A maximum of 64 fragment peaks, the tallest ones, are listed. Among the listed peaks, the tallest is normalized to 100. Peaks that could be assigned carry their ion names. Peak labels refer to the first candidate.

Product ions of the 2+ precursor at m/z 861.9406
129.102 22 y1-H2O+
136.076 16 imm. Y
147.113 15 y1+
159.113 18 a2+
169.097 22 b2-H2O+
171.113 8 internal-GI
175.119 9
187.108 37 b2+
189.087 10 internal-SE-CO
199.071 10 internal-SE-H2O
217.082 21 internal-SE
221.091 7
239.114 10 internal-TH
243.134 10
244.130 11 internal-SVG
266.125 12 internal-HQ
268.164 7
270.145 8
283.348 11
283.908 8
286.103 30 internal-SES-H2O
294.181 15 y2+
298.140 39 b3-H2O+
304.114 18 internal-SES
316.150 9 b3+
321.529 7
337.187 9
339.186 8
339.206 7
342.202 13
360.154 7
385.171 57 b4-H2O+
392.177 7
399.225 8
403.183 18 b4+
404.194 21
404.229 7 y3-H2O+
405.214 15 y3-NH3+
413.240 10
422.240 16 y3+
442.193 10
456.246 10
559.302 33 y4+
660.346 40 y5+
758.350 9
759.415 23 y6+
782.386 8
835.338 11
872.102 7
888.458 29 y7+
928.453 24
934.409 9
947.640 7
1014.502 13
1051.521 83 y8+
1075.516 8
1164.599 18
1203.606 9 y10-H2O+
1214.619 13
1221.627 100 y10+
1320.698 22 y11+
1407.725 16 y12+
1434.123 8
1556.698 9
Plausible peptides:
  VSESVGIYEVTHQFK | firm, 99%
Modifications: none; Theoretical neutral mass: 1721.8625 Da; Precursor error: +2.4 ppm; Backbone bonds with an ion: 12 of 14; Species: Dicentrarchus labrax; Precursor neutral mass: 1721.867 Da; Order taken from the database: V1-S2, G6-I7

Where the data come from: Origin (species): Dicentrarchus labrax. Experimental condition: material: liver; time: 85 days of feeding. The proteins were cleaved with trypsin. Instrument used: Q Exactive.